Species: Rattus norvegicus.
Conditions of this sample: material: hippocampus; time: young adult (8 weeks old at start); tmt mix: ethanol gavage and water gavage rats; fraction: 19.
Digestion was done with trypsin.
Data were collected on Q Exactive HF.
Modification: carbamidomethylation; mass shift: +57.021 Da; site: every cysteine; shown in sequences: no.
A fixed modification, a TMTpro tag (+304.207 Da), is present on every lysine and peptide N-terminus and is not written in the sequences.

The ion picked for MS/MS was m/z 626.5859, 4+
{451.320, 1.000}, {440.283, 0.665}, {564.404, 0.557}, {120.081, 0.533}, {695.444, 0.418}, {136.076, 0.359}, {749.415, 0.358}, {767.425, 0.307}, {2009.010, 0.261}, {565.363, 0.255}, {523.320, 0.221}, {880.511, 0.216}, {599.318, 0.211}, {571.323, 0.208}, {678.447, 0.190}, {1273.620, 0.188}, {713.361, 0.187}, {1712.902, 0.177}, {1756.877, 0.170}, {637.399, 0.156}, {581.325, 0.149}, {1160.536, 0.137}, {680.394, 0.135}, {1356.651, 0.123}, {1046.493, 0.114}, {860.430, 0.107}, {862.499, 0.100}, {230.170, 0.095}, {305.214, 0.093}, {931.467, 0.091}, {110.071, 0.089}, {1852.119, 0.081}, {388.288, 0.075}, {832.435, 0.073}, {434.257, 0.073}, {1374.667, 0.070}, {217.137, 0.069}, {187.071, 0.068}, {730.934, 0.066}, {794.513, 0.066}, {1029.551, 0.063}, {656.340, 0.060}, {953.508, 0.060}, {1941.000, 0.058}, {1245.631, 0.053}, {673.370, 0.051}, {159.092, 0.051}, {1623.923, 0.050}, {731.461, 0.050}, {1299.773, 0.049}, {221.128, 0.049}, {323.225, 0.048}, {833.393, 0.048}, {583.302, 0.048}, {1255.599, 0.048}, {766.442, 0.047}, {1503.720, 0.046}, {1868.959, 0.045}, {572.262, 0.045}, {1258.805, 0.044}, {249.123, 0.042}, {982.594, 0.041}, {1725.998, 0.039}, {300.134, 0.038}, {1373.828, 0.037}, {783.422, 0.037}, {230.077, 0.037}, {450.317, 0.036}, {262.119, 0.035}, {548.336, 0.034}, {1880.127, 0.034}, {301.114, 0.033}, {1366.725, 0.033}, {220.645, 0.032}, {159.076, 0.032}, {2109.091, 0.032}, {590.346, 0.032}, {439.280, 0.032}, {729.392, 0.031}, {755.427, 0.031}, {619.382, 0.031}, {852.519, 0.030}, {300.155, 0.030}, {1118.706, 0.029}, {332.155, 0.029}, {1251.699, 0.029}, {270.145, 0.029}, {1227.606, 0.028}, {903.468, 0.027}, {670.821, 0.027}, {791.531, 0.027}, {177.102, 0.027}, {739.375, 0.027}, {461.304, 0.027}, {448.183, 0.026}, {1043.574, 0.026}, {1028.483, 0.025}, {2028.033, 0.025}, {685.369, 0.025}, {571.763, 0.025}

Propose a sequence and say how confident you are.
YMGGFADNITFTSVMLK
Reliability: confident
Lower-ranked matches: none close

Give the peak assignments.
imm(F) at 120.08, imm(Y) at 136.08, AD-CO internal at 159.08, AD internal at 187.07, TF-CO internal at 221.13, DN internal at 230.08, TF internal at 249.12, GGF internal at 262.12, ADN internal at 301.11, intact tag at 305.21, a1 at 440.28, FADN internal at 448.18, y1 at 451.32, y2 at 564.40, a2 at 571.32, b2 at 599.32, b3 at 656.34, a4 at 685.37, y3 at 695.44, b4 at 713.36, y4 at 794.51, a5 at 832.44, b5 at 860.43, a6 at 903.47, b6 at 931.47, y6 at 982.59, b7-H2O at 1028.48, b7 at 1046.49, b8 at 1160.54, a9 at 1245.63, b9-H2O at 1255.60, b9 at 1273.62, b10-H2O at 1356.65, b10 at 1374.67, b11-H2O at 1503.72

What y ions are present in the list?
y1, y2, y3, y4 and y6.